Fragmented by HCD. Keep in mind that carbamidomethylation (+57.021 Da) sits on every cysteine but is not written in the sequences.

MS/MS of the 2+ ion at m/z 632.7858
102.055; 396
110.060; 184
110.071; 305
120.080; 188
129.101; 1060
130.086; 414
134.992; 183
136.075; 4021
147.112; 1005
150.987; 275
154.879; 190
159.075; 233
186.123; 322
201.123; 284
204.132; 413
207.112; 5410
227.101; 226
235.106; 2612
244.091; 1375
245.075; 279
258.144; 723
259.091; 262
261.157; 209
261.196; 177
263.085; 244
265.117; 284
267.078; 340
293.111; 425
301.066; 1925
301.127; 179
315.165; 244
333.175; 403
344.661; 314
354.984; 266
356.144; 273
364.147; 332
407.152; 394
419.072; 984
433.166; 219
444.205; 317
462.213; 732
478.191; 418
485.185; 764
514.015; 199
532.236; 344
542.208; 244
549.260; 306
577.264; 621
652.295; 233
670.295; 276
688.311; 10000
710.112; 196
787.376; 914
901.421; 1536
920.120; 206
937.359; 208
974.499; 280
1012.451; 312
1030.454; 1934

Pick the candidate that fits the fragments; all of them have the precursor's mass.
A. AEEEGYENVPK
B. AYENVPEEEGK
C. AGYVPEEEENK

Answer: B
For the b and y ions, the match counts are 1 for A, 13 for B and 2 for C.

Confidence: firm
Marked peaks: 147.112 [y1], 204.132 [y2], 333.175 [y3], 462.213 [y4], 688.311 [y6], 344.661 [y6^2], 787.376 [y7], 901.421 [y8], 1030.454 [y9], 235.106 [b2], 364.147 [b3], 478.191 [b4], 577.264 [b5], 129.101 [y1-H2O], 130.086 [y1-NH3], 186.123 [y2-H2O], 315.165 [y3-H2O], 444.205 [y4-H2O], 670.295 [y6-H2O], 1012.451 [y9-H2O], 207.112 [a2], 549.260 [a5], 227.101 [PE internal], 244.091 [EN internal], 259.091 [EE internal], 265.117 [YE-CO internal], 293.111 [YE internal], 356.144 [PEE internal], 407.152 [YEN internal], 485.185 [PEEE internal], 542.208 [PEEEG internal], 102.055 [imm E], 136.075 [imm Y]